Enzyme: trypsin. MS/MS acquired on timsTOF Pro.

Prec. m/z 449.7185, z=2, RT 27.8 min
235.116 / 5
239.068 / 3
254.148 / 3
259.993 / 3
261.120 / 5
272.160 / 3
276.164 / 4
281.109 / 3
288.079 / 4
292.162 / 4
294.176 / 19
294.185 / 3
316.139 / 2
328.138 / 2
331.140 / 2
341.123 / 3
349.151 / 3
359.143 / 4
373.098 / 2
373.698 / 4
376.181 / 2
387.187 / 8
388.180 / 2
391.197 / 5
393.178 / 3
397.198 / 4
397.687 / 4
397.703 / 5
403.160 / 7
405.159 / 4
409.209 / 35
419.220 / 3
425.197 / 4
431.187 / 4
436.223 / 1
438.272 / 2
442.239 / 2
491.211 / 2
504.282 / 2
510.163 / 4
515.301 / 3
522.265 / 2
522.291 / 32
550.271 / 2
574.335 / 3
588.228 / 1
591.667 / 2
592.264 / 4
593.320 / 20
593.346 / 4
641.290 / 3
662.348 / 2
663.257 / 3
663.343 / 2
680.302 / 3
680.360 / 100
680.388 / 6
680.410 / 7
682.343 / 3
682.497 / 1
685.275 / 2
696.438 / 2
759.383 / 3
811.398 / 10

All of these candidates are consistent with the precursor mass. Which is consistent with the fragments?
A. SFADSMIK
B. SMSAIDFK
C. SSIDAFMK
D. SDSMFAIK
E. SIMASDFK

(B)
Number of matched b and y ions: 1 for A, 6 for B, 1 for C, 1 for D and 3 for E.

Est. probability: 0.99
Peak identities:
* 254.148 = SAI-18 internal
* 272.160 = SAI internal
* 294.185 = y2
* 359.143 = b4-18
* 387.187 = SAID internal
* 391.197 = y3-18
* 397.198 = y7-18^2
* 397.687 = y7-17^2
* 409.209 = y3
* 504.282 = y4-18
* 522.291 = y4
* 593.320 = y5
* 662.348 = y6-18
* 663.343 = y6-17
* 680.360 = y6
* 811.398 = y7